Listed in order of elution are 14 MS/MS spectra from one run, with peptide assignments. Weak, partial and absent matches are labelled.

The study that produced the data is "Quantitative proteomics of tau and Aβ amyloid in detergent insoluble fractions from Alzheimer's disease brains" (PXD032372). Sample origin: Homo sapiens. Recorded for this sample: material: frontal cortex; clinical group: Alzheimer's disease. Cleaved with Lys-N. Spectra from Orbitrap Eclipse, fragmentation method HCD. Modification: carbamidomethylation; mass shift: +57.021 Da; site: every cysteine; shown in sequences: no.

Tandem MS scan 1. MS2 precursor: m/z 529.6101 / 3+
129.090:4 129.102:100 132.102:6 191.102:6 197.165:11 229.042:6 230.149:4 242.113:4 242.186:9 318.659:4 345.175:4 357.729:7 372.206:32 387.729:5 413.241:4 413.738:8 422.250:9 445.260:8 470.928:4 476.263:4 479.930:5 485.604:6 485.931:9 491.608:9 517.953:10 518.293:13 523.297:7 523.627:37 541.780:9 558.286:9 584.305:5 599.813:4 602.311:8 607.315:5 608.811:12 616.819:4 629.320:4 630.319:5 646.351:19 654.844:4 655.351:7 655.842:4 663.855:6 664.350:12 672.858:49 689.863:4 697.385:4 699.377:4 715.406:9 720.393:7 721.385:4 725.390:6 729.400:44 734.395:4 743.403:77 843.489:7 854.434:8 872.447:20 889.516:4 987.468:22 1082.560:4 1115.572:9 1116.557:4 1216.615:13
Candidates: {"KKTGSPGSPGAGGVQSTA": 0.90}
Precursor error: +1.6 ppm | Neutral mass: 1585.808 Da
Assignments: b2^2 (129.102), b8 (743.403), b8^2 (372.206), a8 (715.406), b13^2 (541.780), b15^2 (655.351), b8-H2O (725.390), y2 (191.102), internal GSP (242.113), b13 (1082.560), b16-H2O^2 (689.863)
Looks chimeric with: KLKTKDEPQRETL, 3+, precursor 529.30. Ions: y1 (132.102), b2 (242.186), y4 (518.293), y5 (646.351), b7 (843.489), y7 (872.447), y8 (987.468), y9 (1115.572), y10 (1216.615)

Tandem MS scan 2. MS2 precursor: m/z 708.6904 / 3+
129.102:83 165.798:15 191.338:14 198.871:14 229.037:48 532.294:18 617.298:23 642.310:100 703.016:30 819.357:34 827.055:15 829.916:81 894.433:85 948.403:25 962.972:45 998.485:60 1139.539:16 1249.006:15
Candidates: {"KAHEWARAIIESDQEQGR": 0.90}
Precursor error: -0.7 ppm | Neutral mass: 2123.049 Da
Assignments: y16^3 (642.310), y15^2 (894.433), y14^2 (829.916), y17^2 (998.485), y16^2 (962.972), y7 (819.357), prec-NH3^3 (703.016), y8 (948.403), y5 (617.298), b9^2 (532.294)

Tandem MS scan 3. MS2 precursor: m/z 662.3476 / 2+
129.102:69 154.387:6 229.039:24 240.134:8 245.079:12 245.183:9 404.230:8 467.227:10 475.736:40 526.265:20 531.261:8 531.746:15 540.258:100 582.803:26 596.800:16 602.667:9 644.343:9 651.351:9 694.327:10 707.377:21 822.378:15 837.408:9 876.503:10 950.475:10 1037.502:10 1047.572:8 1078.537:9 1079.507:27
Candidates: {"KELQAHGADELL": 0.90}
Precursor error: -1.8 ppm | Neutral mass: 1322.681 Da
Assignments: b10^2 (540.258), b9^2 (475.736), b10 (1079.507), b6 (707.377), b11^2 (596.800), b10-NH3^2 (531.746), b9 (950.475), b9-NH3^2 (467.227), y2 (245.183), b2-H2O (240.134)

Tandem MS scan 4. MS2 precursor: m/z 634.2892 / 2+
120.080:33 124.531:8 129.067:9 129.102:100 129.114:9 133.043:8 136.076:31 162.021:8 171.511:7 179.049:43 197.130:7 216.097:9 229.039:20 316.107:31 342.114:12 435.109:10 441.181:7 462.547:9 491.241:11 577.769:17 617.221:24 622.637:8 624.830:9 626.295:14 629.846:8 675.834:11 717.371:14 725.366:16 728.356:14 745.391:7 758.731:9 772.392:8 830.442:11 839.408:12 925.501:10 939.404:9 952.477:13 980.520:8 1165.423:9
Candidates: {"KAEYAEFLHC": 0.90}
Precursor error: -5.1 ppm | Neutral mass: 1266.564 Da
Assignments: y1 (179.049), imm(F) (120.080), y2 (316.107), imm(Y) (136.076), b8 (952.477), y7 (939.404), imm(C(cam)) (133.043)

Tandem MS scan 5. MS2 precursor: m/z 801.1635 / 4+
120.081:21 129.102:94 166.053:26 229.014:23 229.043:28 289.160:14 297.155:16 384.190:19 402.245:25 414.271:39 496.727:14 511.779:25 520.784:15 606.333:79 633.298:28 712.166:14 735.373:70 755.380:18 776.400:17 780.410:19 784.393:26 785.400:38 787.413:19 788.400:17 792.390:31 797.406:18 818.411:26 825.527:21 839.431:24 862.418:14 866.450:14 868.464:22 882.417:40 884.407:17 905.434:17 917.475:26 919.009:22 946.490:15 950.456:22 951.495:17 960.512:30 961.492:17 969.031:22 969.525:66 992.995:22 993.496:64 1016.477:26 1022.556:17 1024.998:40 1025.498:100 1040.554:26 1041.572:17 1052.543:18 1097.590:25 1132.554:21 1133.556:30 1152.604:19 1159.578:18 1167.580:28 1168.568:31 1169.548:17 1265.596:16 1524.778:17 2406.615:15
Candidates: {"KTALPAQSAATLPARTQETPSAQM[Oxidation]EGFLNR": 0.90}
Precursor error: +0.0 ppm | Neutral mass: 3200.625 Da
Assignments: y5 (606.333), y6 (735.373), y18^2 (1024.998), y7 (882.417), b4 (414.271), b19-NH3^2 (960.512), y11^2 (633.298), y21^2 (1167.580), y18-NH3^2 (1016.477), b11 (1040.554), y7-CH4SO (818.411), b11-H2O^2 (511.779), y3 (402.245), b19^2 (969.031), y18-CH4SO^2 (992.995), imm(F) (120.081), b8-NH3 (780.410), internal PAQS (384.190), b21-NH3^2 (1052.543), b11-H2O (1022.556), internal PAQ (297.155), y11 (1265.596), b11^2 (520.784), y2 (289.160), y8-H2O^2 (496.727)

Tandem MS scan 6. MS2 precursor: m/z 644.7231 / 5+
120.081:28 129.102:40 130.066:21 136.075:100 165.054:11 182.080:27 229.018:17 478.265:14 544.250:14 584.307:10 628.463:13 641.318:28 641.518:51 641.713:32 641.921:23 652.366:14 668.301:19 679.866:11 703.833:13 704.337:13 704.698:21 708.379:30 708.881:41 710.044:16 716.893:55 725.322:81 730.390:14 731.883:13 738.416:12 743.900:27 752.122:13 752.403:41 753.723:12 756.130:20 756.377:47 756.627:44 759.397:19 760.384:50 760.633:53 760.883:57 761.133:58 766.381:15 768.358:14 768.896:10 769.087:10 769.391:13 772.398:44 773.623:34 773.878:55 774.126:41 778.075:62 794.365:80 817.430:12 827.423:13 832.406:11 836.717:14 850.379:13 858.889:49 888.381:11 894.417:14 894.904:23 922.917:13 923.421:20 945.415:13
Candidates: {"KGRGLSLSRFSWGAEGQRPGFGYGGRASDY": 0.90}
Precursor error: +1.0 ppm | Neutral mass: 3218.579 Da
Assignments: imm(Y) (136.075), y7 (725.322), y15^2 (794.365), b22^3 (778.075), b13^2 (716.893), prec-NH3^5 M+1 (641.518), y16^2 (858.889), b14^2 (752.403), b13-NH3^2 M+1 (708.881), prec-NH3^5 M+2 (641.713), b13-NH3^2 (708.379), prec-NH3^5 (641.318), imm(F) (120.081), b14-NH3^2 (743.900), y1 (182.080), y18^2 M+1 (923.421), y6 (668.301), b20^3 (710.044), y23^3 (836.717), y17^2 (894.417), b13^3 (478.265), y18^2 (922.917), y9 (945.415), y16-NH3^2 (850.379), b12-NH3^2 (679.866), y8 (888.381)

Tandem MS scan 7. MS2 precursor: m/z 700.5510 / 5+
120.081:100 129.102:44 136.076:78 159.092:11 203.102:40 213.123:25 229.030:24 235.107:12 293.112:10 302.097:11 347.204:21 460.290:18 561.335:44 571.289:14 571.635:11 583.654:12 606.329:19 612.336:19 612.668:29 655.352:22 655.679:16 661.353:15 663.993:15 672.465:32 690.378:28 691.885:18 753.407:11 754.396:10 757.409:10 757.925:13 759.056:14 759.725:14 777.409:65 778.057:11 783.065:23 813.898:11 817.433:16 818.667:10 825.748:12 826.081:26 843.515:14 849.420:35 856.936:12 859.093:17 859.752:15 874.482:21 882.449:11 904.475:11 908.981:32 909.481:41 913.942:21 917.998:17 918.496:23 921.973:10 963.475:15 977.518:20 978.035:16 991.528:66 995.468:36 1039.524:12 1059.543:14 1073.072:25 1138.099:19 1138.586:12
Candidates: {"KRALSSQHQARIEIESFYEGEDFSETLTRA": 0.90}
Precursor error: +0.3 ppm | Neutral mass: 3497.719 Da
Assignments: imm(F) (120.081), imm(Y) (136.076), b17^2 (991.528), y7 (777.409), y5 (561.335), b16-NH3^2 (909.481), b16-H2O^2 (908.981), b16^3 M+1 (612.668), y6 (690.378), b18^2 (1073.072), b16^2 M+1 (918.496), y3 (347.204), b15^2 (874.482), b16^3 (612.336), y4 (460.290), b22^3 (859.093), b16^2 (917.998), b17^3 (661.353), internal SF (235.107), y9 (1039.524), b13^2 (753.407), internal GED (302.097), internal YE (293.112)

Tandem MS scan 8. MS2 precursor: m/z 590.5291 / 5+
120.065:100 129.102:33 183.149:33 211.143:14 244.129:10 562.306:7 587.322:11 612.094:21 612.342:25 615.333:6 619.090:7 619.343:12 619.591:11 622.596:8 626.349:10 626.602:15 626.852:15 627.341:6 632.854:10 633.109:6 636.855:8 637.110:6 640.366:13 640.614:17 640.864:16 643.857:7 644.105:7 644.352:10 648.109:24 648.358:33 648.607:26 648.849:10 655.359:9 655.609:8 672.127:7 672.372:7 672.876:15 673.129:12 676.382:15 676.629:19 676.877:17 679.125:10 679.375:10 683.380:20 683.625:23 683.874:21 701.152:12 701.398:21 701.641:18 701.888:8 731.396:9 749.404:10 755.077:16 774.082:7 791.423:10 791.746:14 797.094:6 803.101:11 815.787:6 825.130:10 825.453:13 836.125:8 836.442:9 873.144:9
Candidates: {"KDKSSEEAVREVHRLIEGKAPIISGVT": 0.60}
Neutral mass: 2947.609 Da
Assignments: y1 (120.065), b20^3 (755.077), b2 (244.129), b19^3 (731.396)

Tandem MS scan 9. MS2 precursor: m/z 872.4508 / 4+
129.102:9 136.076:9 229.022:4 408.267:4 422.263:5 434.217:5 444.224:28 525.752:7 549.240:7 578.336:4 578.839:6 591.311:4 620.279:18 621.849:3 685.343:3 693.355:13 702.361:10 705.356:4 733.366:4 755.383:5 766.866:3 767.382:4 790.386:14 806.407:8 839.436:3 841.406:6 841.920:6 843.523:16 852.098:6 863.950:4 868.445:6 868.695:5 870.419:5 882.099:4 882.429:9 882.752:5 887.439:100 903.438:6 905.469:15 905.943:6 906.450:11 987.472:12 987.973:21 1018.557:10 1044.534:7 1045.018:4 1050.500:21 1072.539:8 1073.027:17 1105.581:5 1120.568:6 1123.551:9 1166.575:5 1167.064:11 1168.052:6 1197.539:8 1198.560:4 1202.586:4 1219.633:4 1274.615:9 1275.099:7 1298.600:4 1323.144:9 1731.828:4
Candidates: {"KGLFRAAVPSGASTGIYEALELRDNDKTRYMG": 0.90}
Precursor error: +0.4 ppm | Neutral mass: 3485.774 Da
Assignments: y16^2 M+1 (987.973), b8 (843.523), y16^2 (987.472), y15^2 M+1 (906.450), y24^3 M+1 (882.429), imm(Y) (136.076), y18^2 (1072.539), b12^2 M+1 (578.839), y14^2 (841.406), y15^2 (905.943), y6 (755.383), y7 (870.419), b8^2 (422.263), y20^2 (1166.575), b12^2 (578.336), y24^3 (882.099), b13^2 (621.849)
Looks chimeric with: KDLYANTVLSGGTTM[Oxidation]YPGIADRMQ, 3+, precursor 873.42. Ions: y3 (434.217), b5 (591.311), y5 (620.279), b6 (705.356), y6 (733.366), y7 (790.386), b7 (806.407), y8 (887.439), b8 (905.469), b9 (1018.557), y9 (1050.500), y10 (1197.539), b12 (1219.633), b16 (1731.828)

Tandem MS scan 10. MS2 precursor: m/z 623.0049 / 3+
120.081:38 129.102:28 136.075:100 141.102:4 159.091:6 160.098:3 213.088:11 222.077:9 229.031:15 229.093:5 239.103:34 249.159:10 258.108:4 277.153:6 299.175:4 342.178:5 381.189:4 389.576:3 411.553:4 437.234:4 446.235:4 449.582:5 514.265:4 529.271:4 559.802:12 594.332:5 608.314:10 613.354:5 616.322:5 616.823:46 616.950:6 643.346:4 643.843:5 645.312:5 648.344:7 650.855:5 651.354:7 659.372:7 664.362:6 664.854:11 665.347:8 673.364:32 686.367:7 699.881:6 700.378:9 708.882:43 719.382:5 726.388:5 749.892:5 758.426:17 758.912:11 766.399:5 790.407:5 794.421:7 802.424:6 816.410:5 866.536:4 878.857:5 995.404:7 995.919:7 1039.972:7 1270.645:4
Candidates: {"KDHPAVAATLNNLAVLYG": 0.99}
Precursor error: -3.8 ppm | Neutral mass: 1865.993 Da
Assignments: imm(Y) (136.075), b12^2 (616.823), b14^2 (708.882), y2 (239.103), b13^2 (673.364), b15^2 (758.426), b11^2 (559.802), b13-NH3^2 (664.854), internal LY-CO (249.159), b12-NH3^2 (608.314), b14-NH3^2 (700.378), b6 (648.344), b13-H2O^2 (664.362), b14-H2O^2 (699.881), internal LY (277.153), internal LNN (342.178), b7 (719.382), b8 (790.407), b15-NH3^2 (749.892), internal NN (229.093), b3 (381.189), b9^2 (446.235), b9-H2O^2 (437.234)

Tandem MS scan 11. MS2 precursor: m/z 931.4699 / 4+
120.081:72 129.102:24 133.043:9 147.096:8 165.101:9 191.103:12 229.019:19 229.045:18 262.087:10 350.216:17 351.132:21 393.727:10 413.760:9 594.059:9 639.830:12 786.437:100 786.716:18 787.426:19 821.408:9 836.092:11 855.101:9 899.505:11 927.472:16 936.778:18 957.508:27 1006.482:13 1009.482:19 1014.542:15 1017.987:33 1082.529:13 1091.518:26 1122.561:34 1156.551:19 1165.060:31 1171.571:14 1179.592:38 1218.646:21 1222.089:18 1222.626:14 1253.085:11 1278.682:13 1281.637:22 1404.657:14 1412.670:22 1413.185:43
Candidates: {"KAAMRETWLSENQRLVSQDNFGFDLPAVEAATK": 0.90}
Precursor error: -0.5 ppm | Neutral mass: 3721.850 Da
Assignments: y8 (786.437), imm(F) (120.081), b20^2 (1179.592), b19^2 (1122.561), b16^2 (957.508), y1-H2O (129.102), b24^2 (1412.670), b22^2 (1281.637), y12 (1218.646), b20^3 (786.716), y10 (1014.542), y9 (899.505), y8^2 (393.727)

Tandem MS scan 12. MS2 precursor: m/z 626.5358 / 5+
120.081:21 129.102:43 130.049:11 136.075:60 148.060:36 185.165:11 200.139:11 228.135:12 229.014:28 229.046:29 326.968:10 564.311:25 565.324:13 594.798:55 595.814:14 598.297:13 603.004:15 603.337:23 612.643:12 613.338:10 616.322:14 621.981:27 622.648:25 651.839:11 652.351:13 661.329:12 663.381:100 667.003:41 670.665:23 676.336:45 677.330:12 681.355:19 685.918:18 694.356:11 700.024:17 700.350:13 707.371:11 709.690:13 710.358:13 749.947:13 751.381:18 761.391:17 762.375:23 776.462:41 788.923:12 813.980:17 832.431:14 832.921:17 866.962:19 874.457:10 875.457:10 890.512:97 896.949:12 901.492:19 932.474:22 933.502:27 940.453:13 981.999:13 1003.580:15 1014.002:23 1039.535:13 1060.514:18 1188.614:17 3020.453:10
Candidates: {"KTEISFRPNDPKSYEAYVLNIVRFLE": 0.90}
Precursor error: +2.7 ppm | Neutral mass: 3127.643 Da
Assignments: y5 (663.381), y7 (890.512), imm(Y) (136.075), b10^2 (594.798), b17^3 (676.336), y6 (776.462), y1 (148.060), b16^3 (621.981), y4 (564.311), b17^2 (1014.002), b16^2 (932.474), imm(F) (120.081), b10 (1188.614), y8 (1003.580), b14^2 (832.431), b15^3 (598.297), internal LN (228.135), b15^2 (896.949), b12^2 (707.371), internal LN-CO (200.139), y1-H2O (130.049)

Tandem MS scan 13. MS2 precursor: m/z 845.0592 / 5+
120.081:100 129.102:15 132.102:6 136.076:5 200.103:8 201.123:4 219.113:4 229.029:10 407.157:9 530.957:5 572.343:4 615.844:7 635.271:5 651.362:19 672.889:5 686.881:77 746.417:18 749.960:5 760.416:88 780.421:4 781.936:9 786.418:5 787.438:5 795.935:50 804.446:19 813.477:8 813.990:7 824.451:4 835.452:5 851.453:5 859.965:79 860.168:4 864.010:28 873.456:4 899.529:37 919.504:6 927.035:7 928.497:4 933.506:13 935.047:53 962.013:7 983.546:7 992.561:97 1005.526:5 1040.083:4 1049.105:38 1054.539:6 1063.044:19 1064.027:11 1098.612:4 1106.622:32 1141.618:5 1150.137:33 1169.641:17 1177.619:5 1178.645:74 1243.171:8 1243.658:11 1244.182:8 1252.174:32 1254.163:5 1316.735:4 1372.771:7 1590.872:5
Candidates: {"KLELAQYREVAAFAQFGSDLDAATQQLLSRGVRLTELL": 0.90}
Precursor error: +0.1 ppm | Neutral mass: 4220.260 Da
Assignments: imm(F) (120.081), y18^2 (992.561), b13^2 (760.416), b15^2 (859.965), b12^2 (686.881), y22^2 (1178.645), y17^2 (935.047), b14^2 (795.935), y19^2 (1049.105), y16^2 (899.529), y21^2 (1150.137), y20^2 (1106.622), y23^2 (1252.174), y15^2 (864.010), b11^2 (651.362), b19^2 (1063.044), y22-H2O^2 (1169.641), b16^2 (933.506), y23-NH3^2 (1243.658), internal FGSD (407.157), y23-H2O^2 (1243.171), y14^2 (813.477), internal AQ (200.103), b10^2 (615.844), y18-H2O^2 (983.546), b17^2 (962.013), b12 (1372.771), y1 (132.102), b19-NH3^2 (1054.539), b14^3 (530.957), b15-NH3^2 (851.453), y21-NH3^2 (1141.618), b14 (1590.872), imm(Y) (136.076), b18^2 (1005.526), y10^2 (572.343), internal LS (201.123), internal AF (219.113)

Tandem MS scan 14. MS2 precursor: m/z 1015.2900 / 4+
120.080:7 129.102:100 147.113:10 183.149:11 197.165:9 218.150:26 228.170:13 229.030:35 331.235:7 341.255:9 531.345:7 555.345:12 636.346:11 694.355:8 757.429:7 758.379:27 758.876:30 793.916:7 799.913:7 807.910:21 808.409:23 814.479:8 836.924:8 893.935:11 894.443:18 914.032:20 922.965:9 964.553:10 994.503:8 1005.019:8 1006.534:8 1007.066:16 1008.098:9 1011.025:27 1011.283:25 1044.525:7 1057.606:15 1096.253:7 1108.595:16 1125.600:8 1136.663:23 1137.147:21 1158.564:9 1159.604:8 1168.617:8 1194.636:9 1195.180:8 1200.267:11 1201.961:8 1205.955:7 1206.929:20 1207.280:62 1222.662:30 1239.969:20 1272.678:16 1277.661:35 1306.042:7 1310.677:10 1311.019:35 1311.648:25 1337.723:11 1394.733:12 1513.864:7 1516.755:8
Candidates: {"KVLVDMSRVQDDEVGDGTTSVTVLAAELLREAESLIAK": 0.90}
Precursor error: +1.4 ppm | Neutral mass: 4057.131 Da
Assignments: y1-H2O (129.102), y36^3 (1277.661), y37^3 M+1 (1311.019), y24^2 (1222.662), b13^2 M+1 (758.876), prec-NH3^4 (1011.025), b13^2 (758.379), y2 (218.150), prec-NH3^4 M+1 (1011.283), b14^2 M+1 (808.409), b14^2 (807.910), y35^3 (1239.969), y17^2 (914.032), y34^3 (1206.929), b16^2 M+1 (894.443), y19^2 (1007.066), y20^2 (1057.606), b2 (228.170), b5 (555.345), b16^2 (893.935), b11^2 (636.346), y37^3 (1310.677), y1 (147.113), b3 (341.255), b22-NH3^2 (1158.564), y33^3 (1168.617), y14 (1513.864), y3 (331.235), y14^2 (757.429), y5 (531.345)